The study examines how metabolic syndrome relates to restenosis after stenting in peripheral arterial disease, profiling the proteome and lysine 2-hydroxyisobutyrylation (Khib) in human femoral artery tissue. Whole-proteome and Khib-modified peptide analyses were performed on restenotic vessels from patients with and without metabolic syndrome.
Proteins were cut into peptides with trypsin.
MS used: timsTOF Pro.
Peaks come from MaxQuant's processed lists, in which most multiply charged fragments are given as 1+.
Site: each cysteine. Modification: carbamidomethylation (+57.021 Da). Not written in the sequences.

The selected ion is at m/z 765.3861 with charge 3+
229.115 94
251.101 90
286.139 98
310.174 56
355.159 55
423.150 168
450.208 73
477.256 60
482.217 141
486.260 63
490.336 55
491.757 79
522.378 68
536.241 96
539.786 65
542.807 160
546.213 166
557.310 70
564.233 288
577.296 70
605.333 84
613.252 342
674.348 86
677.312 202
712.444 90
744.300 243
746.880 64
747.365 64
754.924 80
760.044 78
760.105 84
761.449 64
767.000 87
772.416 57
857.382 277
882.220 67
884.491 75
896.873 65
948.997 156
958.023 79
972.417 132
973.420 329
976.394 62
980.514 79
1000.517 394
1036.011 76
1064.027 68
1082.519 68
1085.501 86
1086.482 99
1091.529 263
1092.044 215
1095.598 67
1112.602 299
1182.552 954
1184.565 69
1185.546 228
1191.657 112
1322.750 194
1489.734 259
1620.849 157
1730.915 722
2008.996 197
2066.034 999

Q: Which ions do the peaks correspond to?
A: 229.115 (b2); 286.139 (b3); 482.217 (y3); 491.757 (b9-NH3++); 546.213 (b5-H2O); 564.233 (b5); 605.333 (b11++); 613.252 (y4); 677.312 (b6); 744.300 (y5); 857.382 (y6); 972.417 (y7); 1082.519 (y18-NH3++); 1085.501 (y8); 1112.602 (b10); 1182.552 (y9); 1191.657 (b11-H2O); 1322.750 (b12); 1489.734 (y12); 1730.915 (y14); 2008.996 (y16); 2066.034 (y17)

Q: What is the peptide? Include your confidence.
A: LDGN[+0.9840]YLKPPIPLDLMMCFR
How sure: probable, 95%

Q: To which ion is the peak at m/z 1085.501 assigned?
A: m/z 1085.501 is assigned as y8, that is, the last 8 residues (LDLMMCFR), charge 1+.

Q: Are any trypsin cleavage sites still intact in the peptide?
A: Missed sites: 0.

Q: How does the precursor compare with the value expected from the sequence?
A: The theoretical value, m/z 765.3842, yields a relative error of +2.4 ppm.

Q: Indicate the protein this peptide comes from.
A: Prolargin (PRELP, P51888), residues 357 to 375.